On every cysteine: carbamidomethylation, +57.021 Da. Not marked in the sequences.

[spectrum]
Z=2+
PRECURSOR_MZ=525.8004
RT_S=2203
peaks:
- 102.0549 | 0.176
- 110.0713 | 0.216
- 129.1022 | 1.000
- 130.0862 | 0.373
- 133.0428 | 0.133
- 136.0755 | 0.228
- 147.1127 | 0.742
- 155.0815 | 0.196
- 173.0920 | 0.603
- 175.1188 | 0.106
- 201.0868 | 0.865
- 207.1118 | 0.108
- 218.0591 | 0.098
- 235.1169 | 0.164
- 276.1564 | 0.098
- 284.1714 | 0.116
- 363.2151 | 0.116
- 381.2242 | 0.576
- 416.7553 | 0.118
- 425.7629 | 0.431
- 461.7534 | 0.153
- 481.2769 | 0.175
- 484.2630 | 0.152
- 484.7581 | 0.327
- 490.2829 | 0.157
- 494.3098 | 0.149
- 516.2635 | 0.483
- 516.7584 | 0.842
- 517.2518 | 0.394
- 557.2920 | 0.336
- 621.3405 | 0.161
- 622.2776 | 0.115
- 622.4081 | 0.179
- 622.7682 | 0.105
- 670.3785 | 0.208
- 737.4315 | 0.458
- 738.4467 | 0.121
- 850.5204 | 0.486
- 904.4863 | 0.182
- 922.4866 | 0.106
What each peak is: 147.1127 = y1; 284.1714 = y2; 381.2242 = y3; 494.3098 = y4; 622.4081 = y5; 737.4315 = y6; 850.5204 = y7; 425.7629 = y7++; 490.2829 = y8++; 201.0868 = b2; 557.2920 = b5; 670.3785 = b6; 904.4863 = b8; 129.1022 = y1-H2O; 130.0862 = y1-NH3; 363.2151 = y3-H2O; 416.7553 = y7-H2O++; 481.2769 = y8-H2O++; 173.0920 = a2; 235.1169 = PH internal; 102.0549 = E immonium; 110.0713 = H immonium
Peptide call: AELDKLPHK [99%]
Mods: none; Formula: C47H79N13O14; Theoretical neutral mass: 1049.5869 Da; Precursor mass error: -0.7 ppm; Explained intensity: 67%; Bond coverage: 8 of 8; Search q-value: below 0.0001; Neutral mass: 1049.586 Da; Order not fixed by the main ion series: none

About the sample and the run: Protease: trypsin. Data were collected with HCD fragmentation on Orbitrap Exploris 480.